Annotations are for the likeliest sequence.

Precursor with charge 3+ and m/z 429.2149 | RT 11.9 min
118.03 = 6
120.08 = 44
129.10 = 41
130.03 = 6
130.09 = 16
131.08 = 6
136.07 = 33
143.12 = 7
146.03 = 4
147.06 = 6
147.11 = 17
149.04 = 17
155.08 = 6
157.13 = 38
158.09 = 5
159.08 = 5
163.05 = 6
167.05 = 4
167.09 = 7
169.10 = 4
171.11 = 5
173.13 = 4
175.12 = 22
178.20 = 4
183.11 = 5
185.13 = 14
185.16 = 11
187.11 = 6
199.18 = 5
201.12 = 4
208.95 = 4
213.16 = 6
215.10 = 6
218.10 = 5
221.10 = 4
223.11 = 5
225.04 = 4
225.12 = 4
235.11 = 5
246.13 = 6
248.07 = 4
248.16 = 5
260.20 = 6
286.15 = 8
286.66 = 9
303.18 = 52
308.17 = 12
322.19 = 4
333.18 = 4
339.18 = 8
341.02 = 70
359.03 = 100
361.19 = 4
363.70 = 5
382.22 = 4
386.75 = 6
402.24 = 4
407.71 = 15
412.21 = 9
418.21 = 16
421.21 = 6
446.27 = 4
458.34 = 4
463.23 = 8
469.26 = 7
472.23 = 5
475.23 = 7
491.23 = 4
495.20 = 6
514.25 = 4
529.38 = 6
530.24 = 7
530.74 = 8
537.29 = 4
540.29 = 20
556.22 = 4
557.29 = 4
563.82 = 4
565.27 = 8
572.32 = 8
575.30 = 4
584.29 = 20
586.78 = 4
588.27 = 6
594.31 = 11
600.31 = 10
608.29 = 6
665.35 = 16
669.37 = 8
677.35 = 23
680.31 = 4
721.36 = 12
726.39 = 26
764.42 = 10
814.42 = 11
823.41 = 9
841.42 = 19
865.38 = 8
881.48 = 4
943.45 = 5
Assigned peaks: y1 (175.12), y2 (303.18), y3 (418.21), y4 (565.27), y5 (680.31), y7 (865.38), y8^2 (530.24), y9^2 (586.78), b6 (721.36), b6^2 (361.19), y1-NH3 (158.09), y2-NH3 (286.15), a2 (199.18), immonium F (120.08), y8^2 isotope (530.74)
Best hit: IIH(+57.02)GQDFDQR
Est. probability: 65%
Also possible: IIHGQD(+57.02)FDQR [5%]
These differ only in where the modification sits.

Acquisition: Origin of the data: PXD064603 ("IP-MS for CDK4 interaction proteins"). The biological source of the sample is Homo sapiens. Experimental condition: strain: HEK-293T; material: cells; genotype: Flag empty vector; treatment: anti-Flag immunoprecipitation; time: 48 h after transfection; extract: Flag M2-agarose pull-down, SDS-PAGE. Cleavage enzyme: trypsin. Mass spectrometer: Orbitrap Fusion Lumos. Fragmentation method: HCD.